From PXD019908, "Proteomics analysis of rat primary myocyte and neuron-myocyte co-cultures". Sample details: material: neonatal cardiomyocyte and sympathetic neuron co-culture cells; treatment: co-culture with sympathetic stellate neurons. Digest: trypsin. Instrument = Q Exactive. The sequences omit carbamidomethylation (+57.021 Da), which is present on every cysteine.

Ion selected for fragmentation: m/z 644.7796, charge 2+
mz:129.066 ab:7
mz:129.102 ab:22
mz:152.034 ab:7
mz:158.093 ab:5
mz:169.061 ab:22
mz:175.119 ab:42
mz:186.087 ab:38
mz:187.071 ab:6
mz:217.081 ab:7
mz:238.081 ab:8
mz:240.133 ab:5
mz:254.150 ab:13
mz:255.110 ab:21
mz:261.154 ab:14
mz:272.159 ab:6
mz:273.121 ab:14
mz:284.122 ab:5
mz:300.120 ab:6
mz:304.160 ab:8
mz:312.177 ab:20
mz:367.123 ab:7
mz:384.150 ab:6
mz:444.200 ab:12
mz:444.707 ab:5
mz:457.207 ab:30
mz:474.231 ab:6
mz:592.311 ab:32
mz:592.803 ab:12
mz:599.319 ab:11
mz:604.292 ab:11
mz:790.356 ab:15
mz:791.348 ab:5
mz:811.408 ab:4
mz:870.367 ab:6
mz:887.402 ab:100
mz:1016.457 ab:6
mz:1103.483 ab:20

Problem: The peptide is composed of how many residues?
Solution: Residue count: 11.

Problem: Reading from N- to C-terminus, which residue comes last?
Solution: It is arginine (R).

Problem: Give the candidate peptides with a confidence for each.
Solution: GQSEPGEYEHR, confident, 99%

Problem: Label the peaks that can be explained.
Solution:
158.093: a2
169.061: b2-NH3
175.119: y1
186.087: b2
187.071: int GE
217.081: int SE
255.110: b3-H2O
273.121: b3
312.177: y2
384.150: b4-H2O
444.200: y7 2+
604.292: y4
790.356: y6
870.367: y7-NH3
887.402: y7
1016.457: y8
1103.483: y9

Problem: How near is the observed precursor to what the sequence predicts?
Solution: Since the calculated m/z is 644.7813, the error works out to -2.6 ppm.